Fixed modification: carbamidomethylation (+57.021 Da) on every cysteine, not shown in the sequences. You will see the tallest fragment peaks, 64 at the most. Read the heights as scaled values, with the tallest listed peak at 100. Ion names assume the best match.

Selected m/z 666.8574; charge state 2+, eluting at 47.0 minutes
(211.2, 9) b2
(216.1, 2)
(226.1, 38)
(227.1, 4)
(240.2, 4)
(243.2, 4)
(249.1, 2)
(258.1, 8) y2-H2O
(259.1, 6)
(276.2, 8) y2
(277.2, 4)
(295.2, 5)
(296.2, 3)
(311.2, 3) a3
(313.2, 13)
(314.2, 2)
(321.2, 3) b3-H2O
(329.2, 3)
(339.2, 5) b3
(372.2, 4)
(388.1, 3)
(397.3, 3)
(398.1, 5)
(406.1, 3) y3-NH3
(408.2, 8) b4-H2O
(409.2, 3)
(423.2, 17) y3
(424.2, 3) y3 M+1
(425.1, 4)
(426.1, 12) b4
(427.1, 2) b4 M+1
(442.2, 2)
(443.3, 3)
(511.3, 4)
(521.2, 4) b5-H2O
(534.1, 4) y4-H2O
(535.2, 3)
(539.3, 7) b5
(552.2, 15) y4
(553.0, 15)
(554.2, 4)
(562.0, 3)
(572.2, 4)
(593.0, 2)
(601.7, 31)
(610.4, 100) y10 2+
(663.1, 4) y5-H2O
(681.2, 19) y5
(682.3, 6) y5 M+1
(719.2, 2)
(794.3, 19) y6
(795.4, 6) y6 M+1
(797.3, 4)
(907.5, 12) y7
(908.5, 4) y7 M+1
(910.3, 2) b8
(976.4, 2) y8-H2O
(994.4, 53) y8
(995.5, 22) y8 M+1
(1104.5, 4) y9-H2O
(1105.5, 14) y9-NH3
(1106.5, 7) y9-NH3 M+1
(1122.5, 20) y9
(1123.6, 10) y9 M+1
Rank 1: IPQSLIEEFEK [secure, 99%]
PTMs: none
Precursor mass error: +2.2 ppm
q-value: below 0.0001
Source protein: Uncharacterized protein YfmG (yfmG, O34722)
Residues: 189-199

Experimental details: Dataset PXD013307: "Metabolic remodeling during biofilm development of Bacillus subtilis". The sample derives from Bacillus subtilis subsp. subtilis NCIB 3610 = ATCC 6051 = DSM 10. The sample: strain: NCIB 3610; material: pellicle biofilm cells; time: 32 h. Digestion: trypsin. The fragmentation method was HCD. Fragment masses are of low resolution, good to about 0.5 m/z.